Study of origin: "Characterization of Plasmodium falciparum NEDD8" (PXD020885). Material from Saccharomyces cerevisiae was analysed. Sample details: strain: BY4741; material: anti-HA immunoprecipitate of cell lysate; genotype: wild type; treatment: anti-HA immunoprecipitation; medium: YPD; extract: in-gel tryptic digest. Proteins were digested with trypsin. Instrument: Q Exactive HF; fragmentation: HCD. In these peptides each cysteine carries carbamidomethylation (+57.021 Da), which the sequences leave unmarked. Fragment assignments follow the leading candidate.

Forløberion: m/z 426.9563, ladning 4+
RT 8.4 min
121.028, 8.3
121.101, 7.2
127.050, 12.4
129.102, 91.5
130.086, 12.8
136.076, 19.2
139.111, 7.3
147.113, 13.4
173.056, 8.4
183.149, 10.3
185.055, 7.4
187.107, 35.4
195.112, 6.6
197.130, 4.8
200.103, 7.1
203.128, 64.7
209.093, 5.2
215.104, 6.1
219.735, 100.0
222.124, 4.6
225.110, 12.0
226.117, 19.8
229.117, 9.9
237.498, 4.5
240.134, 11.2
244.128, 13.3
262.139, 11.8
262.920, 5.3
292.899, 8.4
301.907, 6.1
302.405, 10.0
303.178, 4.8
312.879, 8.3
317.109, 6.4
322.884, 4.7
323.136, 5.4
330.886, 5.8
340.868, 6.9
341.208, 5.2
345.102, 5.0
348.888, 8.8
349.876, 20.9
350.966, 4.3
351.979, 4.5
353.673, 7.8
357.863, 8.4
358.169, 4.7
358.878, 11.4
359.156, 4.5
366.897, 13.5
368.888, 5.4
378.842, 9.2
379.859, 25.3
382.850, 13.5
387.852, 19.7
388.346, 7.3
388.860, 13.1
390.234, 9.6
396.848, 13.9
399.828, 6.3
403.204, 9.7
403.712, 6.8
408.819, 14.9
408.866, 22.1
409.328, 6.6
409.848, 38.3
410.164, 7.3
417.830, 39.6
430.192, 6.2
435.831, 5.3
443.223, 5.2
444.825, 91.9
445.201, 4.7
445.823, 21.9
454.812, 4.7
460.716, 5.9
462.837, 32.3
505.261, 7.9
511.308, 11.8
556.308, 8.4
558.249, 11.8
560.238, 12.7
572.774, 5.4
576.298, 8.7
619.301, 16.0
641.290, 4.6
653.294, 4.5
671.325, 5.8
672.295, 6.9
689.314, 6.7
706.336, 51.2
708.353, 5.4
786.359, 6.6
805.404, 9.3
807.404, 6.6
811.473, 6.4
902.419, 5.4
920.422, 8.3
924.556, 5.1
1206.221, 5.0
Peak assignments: y1 = 147.113, y2 = 262.139, y3 = 390.234, y4 = 505.261, y5 = 619.301, y6 = 706.336, y6²⁺ = 353.673, y7 = 805.404, y7²⁺ = 403.204, y8 = 920.422, y8²⁺ = 460.716, b4 = 345.102, b7 = 672.295, y1-H2O = 129.102, y1-NH3 = 130.086, y2-H2O = 244.128, y3-NH3²⁺ = 187.107, y6-NH3 = 689.314, y8-H2O = 902.419, y10-NH3²⁺ = 572.774, a4 = 317.109
Top candidate: GGDDKAQLDVSNDKDK
Estimated confidence: high
Other possibilities: -
Modified residues: none
Mass error: -0.1 ppm
Share of listed intensity explained: 25%
Cleavages seen: 10 of 15
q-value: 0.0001
Protein: Protein PSP2 (PSP2, P50109)
Residues: 366-381
Taxon: Saccharomyces cerevisiae
Precursor neutral mass: 1703.796 Da